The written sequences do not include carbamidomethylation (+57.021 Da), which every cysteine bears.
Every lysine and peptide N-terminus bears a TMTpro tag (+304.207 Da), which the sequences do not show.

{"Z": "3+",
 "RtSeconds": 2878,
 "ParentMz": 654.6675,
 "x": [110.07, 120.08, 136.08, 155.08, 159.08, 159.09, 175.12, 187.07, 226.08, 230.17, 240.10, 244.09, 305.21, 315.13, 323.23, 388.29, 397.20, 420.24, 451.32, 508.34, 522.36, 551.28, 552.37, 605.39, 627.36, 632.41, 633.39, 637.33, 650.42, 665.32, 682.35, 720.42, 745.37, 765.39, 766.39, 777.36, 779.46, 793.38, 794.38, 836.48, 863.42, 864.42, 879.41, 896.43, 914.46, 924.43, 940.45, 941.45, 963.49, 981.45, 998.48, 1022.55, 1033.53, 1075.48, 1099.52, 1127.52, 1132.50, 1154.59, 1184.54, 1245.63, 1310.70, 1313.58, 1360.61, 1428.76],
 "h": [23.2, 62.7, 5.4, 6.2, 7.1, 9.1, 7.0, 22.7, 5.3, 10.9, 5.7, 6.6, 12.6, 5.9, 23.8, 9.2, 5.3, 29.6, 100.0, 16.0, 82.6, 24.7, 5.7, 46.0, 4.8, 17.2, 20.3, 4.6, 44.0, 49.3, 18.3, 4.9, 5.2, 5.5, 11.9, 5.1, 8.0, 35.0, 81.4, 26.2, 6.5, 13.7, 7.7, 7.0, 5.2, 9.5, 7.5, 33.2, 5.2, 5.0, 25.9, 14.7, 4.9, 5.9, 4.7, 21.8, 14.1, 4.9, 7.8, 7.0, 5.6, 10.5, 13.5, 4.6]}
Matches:
1) DMNQFGEGEQAK - 99%
Mods: only the fixed ones; Bond coverage: 10 of 11; Neutral mass: 1960.981 Da; Residues the ladder does not order: G6-E7
Marked peaks: 120.08 [immonium F]; 159.08 [int. GE-CO]; 187.07 [int. GE]; 226.08 [int. GEG-H2O]; 244.09 [int. GEG]; 305.21 [tag ion]; 315.13 [int. GEQ]; 420.24 [b1+]; 451.32 [y1+]; 522.36 [y2+]; 551.28 [b2+]; 632.41 [y3-H2O+]; 633.39 [y3-NH3+]; 637.33 [a3+]; 650.42 [y3+]; 665.32 [b3+]; 765.39 [a4+]; 779.46 [y4+]; 793.38 [b4+]; 836.48 [y5+]; 940.45 [b5+]; 1022.55 [y7+]

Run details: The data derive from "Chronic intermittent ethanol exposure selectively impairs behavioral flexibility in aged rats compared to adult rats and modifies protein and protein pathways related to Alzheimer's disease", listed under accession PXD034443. Organism: Rattus norvegicus. Digested with trypsin. Instrument used: Q Exactive HF.